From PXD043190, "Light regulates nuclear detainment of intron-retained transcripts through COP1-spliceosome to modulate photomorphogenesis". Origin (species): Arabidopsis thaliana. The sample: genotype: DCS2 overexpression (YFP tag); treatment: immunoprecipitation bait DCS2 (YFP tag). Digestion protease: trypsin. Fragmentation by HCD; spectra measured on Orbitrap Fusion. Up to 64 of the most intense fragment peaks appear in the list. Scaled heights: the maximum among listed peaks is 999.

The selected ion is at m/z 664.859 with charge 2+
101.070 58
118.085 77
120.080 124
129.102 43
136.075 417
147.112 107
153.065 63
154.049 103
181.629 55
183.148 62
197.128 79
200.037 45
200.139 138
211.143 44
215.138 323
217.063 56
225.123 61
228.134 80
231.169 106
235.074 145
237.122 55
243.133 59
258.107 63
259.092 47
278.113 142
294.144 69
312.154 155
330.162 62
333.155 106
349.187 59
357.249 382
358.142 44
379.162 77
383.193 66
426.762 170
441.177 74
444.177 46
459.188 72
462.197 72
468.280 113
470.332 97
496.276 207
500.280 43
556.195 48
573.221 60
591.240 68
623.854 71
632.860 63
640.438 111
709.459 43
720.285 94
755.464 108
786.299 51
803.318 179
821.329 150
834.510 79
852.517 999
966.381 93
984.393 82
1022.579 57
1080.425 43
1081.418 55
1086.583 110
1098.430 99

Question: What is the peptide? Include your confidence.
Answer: EISM[Oxidation]PN[Deamidated]GLLPLK - confident, 99%

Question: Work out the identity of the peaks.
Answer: [(129.102, "y1-H2O"), (147.112, "y1"), (183.148, "internal-LP-CO"), (211.143, "internal-LP"), (215.138, "a2"), (217.063, "internal-SM[Oxidation]-H2O"), (225.123, "b2-H2O"), (235.074, "internal-SM[Oxidation]"), (243.133, "b2"), (312.154, "b3-H2O"), (330.162, "b3"), (357.249, "y3"), (383.193, "internal-PN[Deamidated]GL"), (426.762, "y8++"), (459.188, "b4-H2O"), (468.280, "y9-CH4SO++"), (470.332, "y4"), (496.276, "internal-PN[Deamidated]GLL"), (500.280, "y9++"), (632.860, "precursor-CH4SO++"), (640.438, "y6"), (755.464, "y7"), (852.517, "y8"), (1022.579, "y10-CH4SO"), (1086.583, "y10")]

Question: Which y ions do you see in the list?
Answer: y1, y3, y4, y6, y7, y8, y9 and y10.

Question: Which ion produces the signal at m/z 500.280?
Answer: m/z 500.280 is y9++: the last 9 residues (MPNGLLPLK), charge 2+.

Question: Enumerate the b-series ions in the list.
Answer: b2 and b3.

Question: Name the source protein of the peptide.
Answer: (thale cress) hypothetical protein (AT9943_LOCUS759, A0A5S9TFP6), residues 31 to 42; number of other genes with the same peptide: 2.